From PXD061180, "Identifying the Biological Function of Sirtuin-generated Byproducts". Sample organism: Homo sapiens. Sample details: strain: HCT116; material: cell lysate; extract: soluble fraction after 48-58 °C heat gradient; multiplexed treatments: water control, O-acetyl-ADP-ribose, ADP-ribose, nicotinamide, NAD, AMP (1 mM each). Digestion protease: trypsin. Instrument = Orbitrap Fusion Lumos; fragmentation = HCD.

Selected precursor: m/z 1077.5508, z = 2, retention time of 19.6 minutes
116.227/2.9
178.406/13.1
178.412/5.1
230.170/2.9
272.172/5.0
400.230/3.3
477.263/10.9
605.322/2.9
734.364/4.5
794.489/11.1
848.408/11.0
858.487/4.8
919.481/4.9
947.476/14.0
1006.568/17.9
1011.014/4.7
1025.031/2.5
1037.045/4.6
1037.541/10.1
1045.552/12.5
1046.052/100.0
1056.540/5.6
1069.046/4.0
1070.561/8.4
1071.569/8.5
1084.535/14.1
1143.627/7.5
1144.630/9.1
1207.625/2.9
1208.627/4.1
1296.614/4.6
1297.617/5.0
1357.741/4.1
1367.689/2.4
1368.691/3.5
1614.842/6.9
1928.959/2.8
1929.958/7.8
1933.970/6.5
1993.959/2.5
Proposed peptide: [TMTpro]-GDQENVHPDVM[Oxidation]LVQPR
Probability: 99%
Precursor error: +0.5 ppm
Intensity explained: 49%
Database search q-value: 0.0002
Protein: Importin subunit beta-1 (KPNB1, Q14974)
Position in protein: 778-793
Taxon: Homo sapiens
Precursor neutral mass: 2153.087 Da
Assigned peaks:
1006.568: y9-CH4SO
1084.535: b7
947.476: b6
1045.552: precursor-CH4SO++
794.489: y7-CH4SO
848.408: b5
477.263: b2
1144.630: y10-CH4SO M+1
1071.569: y9 M+1
1070.561: y9
1143.627: y10-CH4SO
1056.540: a7
1297.617: b9 M+1
272.172: y2
919.481: a6
858.487: y7
1296.614: b9
734.364: b4
1208.627: y10 M+1
1069.046: precursor-NH3++
400.230: y3
1207.625: y10
605.322: b3